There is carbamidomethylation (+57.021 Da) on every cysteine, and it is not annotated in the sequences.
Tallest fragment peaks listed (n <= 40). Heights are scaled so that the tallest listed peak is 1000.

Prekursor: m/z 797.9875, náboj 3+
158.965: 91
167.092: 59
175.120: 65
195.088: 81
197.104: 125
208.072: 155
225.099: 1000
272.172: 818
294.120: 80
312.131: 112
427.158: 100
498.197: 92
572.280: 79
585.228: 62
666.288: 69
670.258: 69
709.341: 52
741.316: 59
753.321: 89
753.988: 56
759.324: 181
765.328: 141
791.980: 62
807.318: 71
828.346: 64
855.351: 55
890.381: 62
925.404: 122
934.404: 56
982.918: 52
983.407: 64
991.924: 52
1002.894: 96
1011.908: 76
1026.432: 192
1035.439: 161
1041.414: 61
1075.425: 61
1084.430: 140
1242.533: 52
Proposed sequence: SHSDASVGSHSSTESEHGSSS[Phospho]PR
Certainty: 85%
Other candidates: SHSDASVGSHSSTESEHGSS[Phospho]SPR, probability 5%; SHSDASVGSHSSTESEHGS[Phospho]SSPR, probability 5%
The doubt is over which residue is modified.
PTMs: phosphorylation on S21
Monoisotopic mass: 2390.9361 Da
Precursor error: +1.9 ppm
Explained intensity: 76%
Protein match: Dynamin-binding protein (DNMBP, Q6XZF7)
Location: 1351-1373
Order not fixed by the main ion series: S1-H2, V7-G8, H10-E16, G18-S21
Peak assignments (top candidate):
175.120 → y1
272.172 → y2
670.258 → y6
807.318 → y7
983.407 → y19++
1084.430 → y21++
225.099 → b2
312.131 → b3
427.158 → b4
498.197 → b5
585.228 → b6
741.316 → b8
828.346 → b9
572.280 → y6-H3PO4
709.341 → y7-H3PO4
1242.533 → y12-H3PO4
934.404 → y19-H3PO4++
991.924 → y20-H3PO4++
1035.439 → y21-H3PO4++
1075.425 → y21-H2O++
294.120 → b3-H2O
666.288 → b7-H2O
1011.908 → b21-H3PO4++
197.104 → a2
765.328 → prec-H3PO4+++
791.980 → prec-H2O+++
167.092 → HG-CO internal
195.088 → HG internal

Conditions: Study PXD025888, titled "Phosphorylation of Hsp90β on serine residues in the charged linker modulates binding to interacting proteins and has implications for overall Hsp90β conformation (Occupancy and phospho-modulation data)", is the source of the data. The sample under study is from Homo sapiens. Note that the instrument was Orbitrap Fusion.